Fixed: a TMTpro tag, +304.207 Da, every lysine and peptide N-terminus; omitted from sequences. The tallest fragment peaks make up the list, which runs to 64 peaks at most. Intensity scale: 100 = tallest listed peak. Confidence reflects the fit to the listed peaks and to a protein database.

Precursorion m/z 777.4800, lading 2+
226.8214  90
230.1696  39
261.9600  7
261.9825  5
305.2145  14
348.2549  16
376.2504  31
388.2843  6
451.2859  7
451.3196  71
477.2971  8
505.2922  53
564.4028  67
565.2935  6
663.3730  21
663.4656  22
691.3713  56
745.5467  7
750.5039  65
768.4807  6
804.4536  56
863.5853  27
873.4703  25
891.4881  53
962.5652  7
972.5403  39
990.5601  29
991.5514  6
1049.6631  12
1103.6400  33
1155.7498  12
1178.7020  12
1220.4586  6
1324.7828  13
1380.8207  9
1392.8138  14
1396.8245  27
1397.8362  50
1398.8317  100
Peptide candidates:
1. AEWLSVLK [very strong, 99%]
Modifications: only the fixed ones | Elemental formula: C61[13C]14H122N12[15N]4O18 | Theoretical neutral mass: 1552.9474 Da | Mass error: -1.3 ppm | Bond coverage: 7 of 7 | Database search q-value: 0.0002 | Precursor neutral mass: 1552.945 Da
Peak identities:
226.8214  90 "?"
230.1696  39 "?"
261.9600  7 "?"
261.9825  5 "?"
305.2145  14 "cleaved tag"
348.2549  16 "a1"
376.2504  31 "b1"
388.2843  6 "?"
451.2859  7 "?"
451.3196  71 "y1"
477.2971  8 "a2"
505.2922  53 "b2"
564.4028  67 "y2"
565.2935  6 "?"
663.3730  21 "a3"
663.4656  22 "y3"
691.3713  56 "b3"
745.5467  7 "?"
750.5039  65 "y4"
768.4807  6 "prec-H2O^2+"
804.4536  56 "b4"
863.5853  27 "y5"
873.4703  25 "b5-H2O"
891.4881  53 "b5"
962.5652  7 "a6"
972.5403  39 "b6-H2O"
990.5601  29 "b6"
991.5514  6 "?"
1049.6631  12 "y6"
1103.6400  33 "b7"
1155.7498  12 "?"
1178.7020  12 "y7"
1220.4586  6 "?"
1324.7828  13 "?"
1380.8207  9 "?"
1392.8138  14 "?"
1396.8245  27 "?"
1397.8362  50 "?"
1398.8317  100 "?"

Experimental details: Digestion of the proteins employed trypsin. Instrument for these spectra: Orbitrap Fusion Lumos.